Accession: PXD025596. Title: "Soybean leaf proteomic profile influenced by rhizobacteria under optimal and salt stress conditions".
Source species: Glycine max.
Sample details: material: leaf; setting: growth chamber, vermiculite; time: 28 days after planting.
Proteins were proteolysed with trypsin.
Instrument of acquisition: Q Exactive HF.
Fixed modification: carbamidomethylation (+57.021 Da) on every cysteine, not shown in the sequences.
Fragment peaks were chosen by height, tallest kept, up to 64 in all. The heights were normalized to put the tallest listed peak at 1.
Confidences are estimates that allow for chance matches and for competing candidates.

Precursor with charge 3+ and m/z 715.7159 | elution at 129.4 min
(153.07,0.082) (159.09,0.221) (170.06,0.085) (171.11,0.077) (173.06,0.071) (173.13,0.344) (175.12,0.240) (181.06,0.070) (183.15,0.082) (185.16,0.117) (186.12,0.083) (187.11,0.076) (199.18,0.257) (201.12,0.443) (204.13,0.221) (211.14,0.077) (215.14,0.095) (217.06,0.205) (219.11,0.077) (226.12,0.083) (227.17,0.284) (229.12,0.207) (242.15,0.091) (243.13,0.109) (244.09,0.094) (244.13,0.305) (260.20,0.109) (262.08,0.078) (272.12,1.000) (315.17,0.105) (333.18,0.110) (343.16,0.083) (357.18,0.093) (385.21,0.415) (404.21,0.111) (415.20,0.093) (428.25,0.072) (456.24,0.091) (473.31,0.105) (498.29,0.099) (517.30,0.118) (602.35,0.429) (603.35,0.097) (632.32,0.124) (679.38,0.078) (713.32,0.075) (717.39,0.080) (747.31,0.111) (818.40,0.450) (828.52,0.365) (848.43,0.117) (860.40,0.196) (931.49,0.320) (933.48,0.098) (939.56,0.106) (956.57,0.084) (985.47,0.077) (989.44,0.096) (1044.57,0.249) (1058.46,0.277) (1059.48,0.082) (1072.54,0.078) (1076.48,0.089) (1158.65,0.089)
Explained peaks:
260.20 → y2 +LK
473.31 → y4 +NV
602.35 → y5 +E
828.52 → y7 +IL
956.57 → y8 +Q
244.13 → b2 +DK
747.31 → b7
860.40 → b8 +L
989.44 → b9 +E
1076.48 → b10 +S
939.56 → y8-NH3
226.12 → b2-H2O
1058.46 → b10-H2O
343.16 → int. ENV
357.18 → int. LEN
456.24 → int. LENV
Best match: DKGTEESLESLQILENVLK
Chance of being right: 99%
PTMs: none; Theoretical neutral mass: 2144.1212 Da; Precursor error: +2.2 ppm; Neutral mass: 2144.126 Da; Order not fixed by the main ion series: D1-K2, G3-S7, N16-V17, L18-K19